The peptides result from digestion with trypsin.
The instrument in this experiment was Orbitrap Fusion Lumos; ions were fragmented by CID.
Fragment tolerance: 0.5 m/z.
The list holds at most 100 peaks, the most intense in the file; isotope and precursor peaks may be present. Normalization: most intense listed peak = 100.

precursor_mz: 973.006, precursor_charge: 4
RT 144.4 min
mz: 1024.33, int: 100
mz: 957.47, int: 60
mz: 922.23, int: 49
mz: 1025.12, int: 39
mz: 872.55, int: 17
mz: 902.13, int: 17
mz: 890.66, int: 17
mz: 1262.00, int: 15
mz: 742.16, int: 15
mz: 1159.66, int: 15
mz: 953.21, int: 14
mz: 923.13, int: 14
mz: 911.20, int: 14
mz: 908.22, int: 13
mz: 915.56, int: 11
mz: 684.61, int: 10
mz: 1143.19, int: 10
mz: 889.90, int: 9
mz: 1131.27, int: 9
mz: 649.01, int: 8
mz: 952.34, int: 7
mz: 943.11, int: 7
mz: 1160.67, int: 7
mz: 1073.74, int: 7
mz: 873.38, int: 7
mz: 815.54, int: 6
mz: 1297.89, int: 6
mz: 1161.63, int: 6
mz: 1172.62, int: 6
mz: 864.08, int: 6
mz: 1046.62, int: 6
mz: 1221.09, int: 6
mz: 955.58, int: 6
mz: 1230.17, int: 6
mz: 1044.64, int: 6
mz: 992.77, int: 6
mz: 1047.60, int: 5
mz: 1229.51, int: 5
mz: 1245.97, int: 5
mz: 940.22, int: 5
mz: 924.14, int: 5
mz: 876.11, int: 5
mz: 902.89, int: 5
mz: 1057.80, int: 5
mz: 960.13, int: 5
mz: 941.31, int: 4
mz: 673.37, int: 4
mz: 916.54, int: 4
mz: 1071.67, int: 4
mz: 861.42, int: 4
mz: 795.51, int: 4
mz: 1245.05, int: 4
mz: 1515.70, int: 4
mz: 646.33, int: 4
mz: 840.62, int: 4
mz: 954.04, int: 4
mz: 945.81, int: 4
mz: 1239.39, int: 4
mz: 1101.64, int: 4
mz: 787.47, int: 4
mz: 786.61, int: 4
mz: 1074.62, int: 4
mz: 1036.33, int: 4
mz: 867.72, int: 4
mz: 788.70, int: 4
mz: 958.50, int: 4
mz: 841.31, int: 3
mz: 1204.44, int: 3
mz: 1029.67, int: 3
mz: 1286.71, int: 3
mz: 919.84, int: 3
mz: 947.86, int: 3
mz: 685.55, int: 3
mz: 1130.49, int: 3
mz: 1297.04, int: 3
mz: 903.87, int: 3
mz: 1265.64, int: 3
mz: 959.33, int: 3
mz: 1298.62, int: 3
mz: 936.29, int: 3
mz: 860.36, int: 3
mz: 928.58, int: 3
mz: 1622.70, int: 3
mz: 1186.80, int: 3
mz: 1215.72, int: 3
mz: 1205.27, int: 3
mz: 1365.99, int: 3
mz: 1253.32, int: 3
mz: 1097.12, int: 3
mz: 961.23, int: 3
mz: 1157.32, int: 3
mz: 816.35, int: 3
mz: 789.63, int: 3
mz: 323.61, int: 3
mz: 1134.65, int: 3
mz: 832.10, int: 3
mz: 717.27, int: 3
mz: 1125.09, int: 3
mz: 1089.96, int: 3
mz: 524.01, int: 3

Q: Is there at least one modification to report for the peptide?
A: Yes, record a TMT 6/10/11-plex tag on the N-terminus, oxidation on M12 and a TMT 6/10/11-plex tag on K29.

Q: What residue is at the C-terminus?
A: R, that is, arginine.

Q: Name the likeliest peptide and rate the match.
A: (tmt)-TTQLIEMLHADM(ox)NVPFPEGFVIANDVDNK(tmt)R (confidence 99%)

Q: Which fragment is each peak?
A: {"646.33": "y3", "902.13": "y14++", "1024.33": "y16++", "1073.74": "y17++", "1262.00": "y20++", "911.20": "y22+++", "673.37": "b4", "786.61": "b5", "915.56": "b6", "1046.62": "b7", "1159.66": "b8", "684.61": "b10++", "742.16": "b11++", "872.55": "b13++", "922.23": "b14++", "957.47": "y6-H2O", "916.54": "b6 iso1"}

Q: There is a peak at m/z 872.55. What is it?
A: m/z 872.55 is identified as b13++, representing the first 13 residues (TTQLIEMLHADMN), charge 2+.